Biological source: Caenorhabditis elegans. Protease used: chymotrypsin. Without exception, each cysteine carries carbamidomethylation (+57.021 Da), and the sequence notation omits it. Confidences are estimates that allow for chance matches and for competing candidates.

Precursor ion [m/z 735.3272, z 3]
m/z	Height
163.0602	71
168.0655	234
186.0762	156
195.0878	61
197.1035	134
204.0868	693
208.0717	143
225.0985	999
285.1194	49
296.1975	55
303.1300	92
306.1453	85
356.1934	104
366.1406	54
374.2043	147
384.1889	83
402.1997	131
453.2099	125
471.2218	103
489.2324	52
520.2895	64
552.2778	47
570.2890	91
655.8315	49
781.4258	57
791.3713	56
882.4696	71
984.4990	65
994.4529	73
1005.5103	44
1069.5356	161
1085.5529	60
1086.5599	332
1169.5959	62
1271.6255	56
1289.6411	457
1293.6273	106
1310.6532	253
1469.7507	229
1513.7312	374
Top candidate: SHPVVKNN[Glycan:HexNAc2Hex3]ETW selected as M+1 - fairly confident, 90%
Modified residues: an N-glycan of composition HexNAc2Hex3 on N8
Bonds covered: 3 of 10
Protein: Ig-like domain-containing protein (zig-11, Q9BPN5)
Residues: 133-143
Observed mass: 2202.960 Da (M+1 peak)
Fragment assignments: 225.0985 -> b2, 204.0868 -> ox HexNAc, 1513.7312 -> Y1, 1086.5599 -> y9, 1310.6532 -> Y0, 168.0655 -> ox HexNAc-2H2O, 1069.5356 -> y9-NH3, 186.0762 -> ox HexNAc-H2O, 197.1035 -> a2, 306.1453 -> y2, 520.2895 -> b5, 791.3713 -> y6, 296.1975 -> int PVV, 366.1406 -> ox HexHexNAc, 655.8315 -> Y0 2+, 1005.5103 -> b9